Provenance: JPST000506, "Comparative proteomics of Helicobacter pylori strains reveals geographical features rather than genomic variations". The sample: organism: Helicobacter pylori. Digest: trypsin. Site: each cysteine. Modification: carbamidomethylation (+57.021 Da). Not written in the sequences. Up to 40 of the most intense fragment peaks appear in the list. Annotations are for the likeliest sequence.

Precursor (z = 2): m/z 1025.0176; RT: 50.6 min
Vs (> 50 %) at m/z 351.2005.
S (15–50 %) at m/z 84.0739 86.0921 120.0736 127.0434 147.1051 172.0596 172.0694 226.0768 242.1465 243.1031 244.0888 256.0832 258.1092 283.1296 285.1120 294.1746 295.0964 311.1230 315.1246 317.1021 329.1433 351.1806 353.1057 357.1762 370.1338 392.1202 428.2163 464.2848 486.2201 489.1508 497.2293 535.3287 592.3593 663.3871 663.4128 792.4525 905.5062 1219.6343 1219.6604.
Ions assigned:
294.1746,y2
351.2005,y3
464.2848,y4
535.3287,y5
592.3593,y6
663.3871,y7
792.4525,y8
905.5062,y9
1219.6343,y12
172.0694,b2
243.1031,b3
226.0768,b3-NH3
242.1465,internal-GAI
258.1092,internal-EAG
315.1246,internal-ADQ
329.1433,internal-EAGA
357.1762,internal-DQI
428.2163,internal-LADQ
486.2201,internal-DQIE
Peptide candidates:
- GNASNDASLADQIEAGAIGFK (confidence 99%)
Modified residues: none | Elemental formula: C86H137N25O33 | Precursor error: +19.3 ppm | Explained intensity: 53% | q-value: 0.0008